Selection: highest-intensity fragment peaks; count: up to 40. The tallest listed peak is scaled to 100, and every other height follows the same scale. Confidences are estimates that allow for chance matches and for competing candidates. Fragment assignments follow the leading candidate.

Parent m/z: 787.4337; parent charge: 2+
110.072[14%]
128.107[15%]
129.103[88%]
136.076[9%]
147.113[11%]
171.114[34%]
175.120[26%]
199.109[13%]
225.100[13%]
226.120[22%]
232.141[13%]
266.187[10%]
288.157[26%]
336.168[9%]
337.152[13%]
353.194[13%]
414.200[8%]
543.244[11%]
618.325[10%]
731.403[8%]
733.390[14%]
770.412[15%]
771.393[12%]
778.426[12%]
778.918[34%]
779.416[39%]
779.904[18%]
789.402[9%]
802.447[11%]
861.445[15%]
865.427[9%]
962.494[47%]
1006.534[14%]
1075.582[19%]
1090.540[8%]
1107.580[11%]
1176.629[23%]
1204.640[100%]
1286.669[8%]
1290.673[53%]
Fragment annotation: 175.120 y1+ +R; 733.390 y6+; 861.445 y7+ +Q; 962.494 y8+ +T; 1075.582 y9+ +L; 1176.629 y10+ +T; 1290.673 y11+ +N; 1286.669 b11+; 266.187 b2-H2O+; 128.107 a1+; 778.426 p-H2O++; 778.918 p-NH3++; 779.416 p-NH3++ isotope
Assignment: [+42.0106]-LKNTLTQTTENLR - 0.85
Molecular formula: C66H116N20O24; Explained intensity: 38%; From protein: Desmoplakin (DSP, P15924); Measured neutral mass: 1572.853 Da

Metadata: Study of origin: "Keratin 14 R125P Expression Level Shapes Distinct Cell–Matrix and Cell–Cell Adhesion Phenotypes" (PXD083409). Biological source: Homo sapiens. Recorded for this sample: material: integrin adhesion complexes from keratinocytes; time: 72 h culture; extract: DTBP-crosslinked integrin adhesion complex isolation, in-gel trypsin digestion. Proteolytic enzyme: trypsin. Mass spectrometer: Q Exactive HF.